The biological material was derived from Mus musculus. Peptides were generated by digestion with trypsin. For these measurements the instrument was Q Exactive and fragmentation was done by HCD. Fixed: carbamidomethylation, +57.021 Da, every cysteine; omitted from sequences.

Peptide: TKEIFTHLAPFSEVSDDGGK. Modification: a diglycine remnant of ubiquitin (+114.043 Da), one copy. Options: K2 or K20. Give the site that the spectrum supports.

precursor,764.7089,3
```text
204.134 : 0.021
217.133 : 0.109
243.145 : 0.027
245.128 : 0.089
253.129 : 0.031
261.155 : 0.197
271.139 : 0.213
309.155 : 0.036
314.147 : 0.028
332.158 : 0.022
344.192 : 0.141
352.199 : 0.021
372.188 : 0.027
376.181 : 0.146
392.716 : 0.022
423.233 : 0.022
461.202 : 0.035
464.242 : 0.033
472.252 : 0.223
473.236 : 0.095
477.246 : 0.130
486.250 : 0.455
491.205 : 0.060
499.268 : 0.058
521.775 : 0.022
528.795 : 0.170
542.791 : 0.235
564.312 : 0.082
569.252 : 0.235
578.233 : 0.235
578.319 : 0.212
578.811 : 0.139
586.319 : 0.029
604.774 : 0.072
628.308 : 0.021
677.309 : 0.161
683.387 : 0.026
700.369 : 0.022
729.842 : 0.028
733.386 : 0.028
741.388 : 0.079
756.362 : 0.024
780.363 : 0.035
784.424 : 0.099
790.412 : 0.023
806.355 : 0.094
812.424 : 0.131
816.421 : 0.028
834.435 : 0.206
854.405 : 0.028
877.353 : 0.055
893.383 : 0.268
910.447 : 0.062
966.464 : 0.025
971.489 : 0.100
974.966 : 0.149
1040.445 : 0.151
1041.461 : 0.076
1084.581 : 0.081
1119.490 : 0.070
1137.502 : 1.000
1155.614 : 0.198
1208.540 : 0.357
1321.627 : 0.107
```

With the modification on K2 there is a fit to b7++ at 486.250, y11 at 1137.502 and y12 at 1208.540; with it on K20 there is not. The peptide is TK[+114.0429]EIFTHLAPFSEVSDDGGK, with the modification on K2.

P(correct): 0.99
What each peak is:
204.134  y2
217.133  PF-CO internal
243.145  y3-H2O
245.128  PF internal
261.155  y3
314.147  PFS-H2O internal
332.158  PFS internal
344.192  b2
352.199  THL internal
372.188  K[+114.0429]E internal
376.181  y4
423.233  THLA internal
461.202  PFSE internal
473.236  b3
477.246  b7-H2O++
486.250  b7++
491.205  y5
499.268  IFTH internal
542.791  b8++
569.252  y11++
578.233  y6
578.319  b9++
586.319  b4
604.774  y12++
677.309  y7
700.369  b11++
729.842  y14++
733.386  b5
780.363  y15++
806.355  y8
816.421  b6-H2O
834.435  b6
893.383  y9
910.447  y17++
966.464  y18-NH3++
971.489  b7
974.966  y18++
1040.445  y10
1084.581  b8
1119.490  y11-H2O
1137.502  y11
1155.614  b9
1208.540  y12
1321.627  y13